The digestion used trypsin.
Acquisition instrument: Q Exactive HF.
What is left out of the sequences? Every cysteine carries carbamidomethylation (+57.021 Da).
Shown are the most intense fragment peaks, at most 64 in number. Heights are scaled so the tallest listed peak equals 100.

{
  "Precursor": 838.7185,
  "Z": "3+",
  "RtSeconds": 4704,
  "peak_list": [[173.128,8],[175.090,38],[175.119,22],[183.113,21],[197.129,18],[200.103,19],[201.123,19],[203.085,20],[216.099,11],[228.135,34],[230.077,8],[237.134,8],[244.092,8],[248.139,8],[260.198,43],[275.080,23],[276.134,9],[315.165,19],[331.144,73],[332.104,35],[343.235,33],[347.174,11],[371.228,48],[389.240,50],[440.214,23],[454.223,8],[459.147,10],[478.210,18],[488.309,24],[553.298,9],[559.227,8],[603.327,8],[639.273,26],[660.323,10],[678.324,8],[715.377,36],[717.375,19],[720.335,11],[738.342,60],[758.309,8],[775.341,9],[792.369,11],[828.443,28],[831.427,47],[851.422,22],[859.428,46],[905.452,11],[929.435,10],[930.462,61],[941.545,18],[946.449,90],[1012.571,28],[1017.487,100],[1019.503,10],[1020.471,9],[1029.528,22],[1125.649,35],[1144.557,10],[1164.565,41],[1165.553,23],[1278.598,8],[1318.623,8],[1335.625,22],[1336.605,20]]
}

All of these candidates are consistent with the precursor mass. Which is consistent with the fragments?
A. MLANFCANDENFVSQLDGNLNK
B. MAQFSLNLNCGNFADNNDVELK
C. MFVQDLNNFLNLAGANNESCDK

B = MAQFSLNLNCGNFADNNDVELK. The number of matched b and y ions is 1 for A, 18 for B and 0 for C.

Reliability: 0.99
Explained peaks: 260.20 y2; 389.24 y3; 488.31 y4; 603.33 y5; 717.38 y6; 831.43 y7; 946.45 y8; 1017.49 y9; 1164.57 y10; 1278.60 y11; 1335.63 y12; 203.09 b2; 331.14 b3; 478.21 b4; 678.32 b6; 792.37 b7; 905.45 b8; 1019.50 b9; 371.23 y3-H2O; 929.44 y8-NH3; 660.32 b6-H2O; 775.34 b7-NH3; 175.09 a2; 173.13 internal SL-CO; 183.11 internal SL-H2O; 200.10 internal AQ; 201.12 internal SL; 228.14 internal LN; 230.08 internal DN; 248.14 internal QF-CO; 275.08 internal NC; 276.13 internal QF; 315.17 internal SLN; 332.10 internal NCG; 347.17 internal AQF; 459.15 internal DNND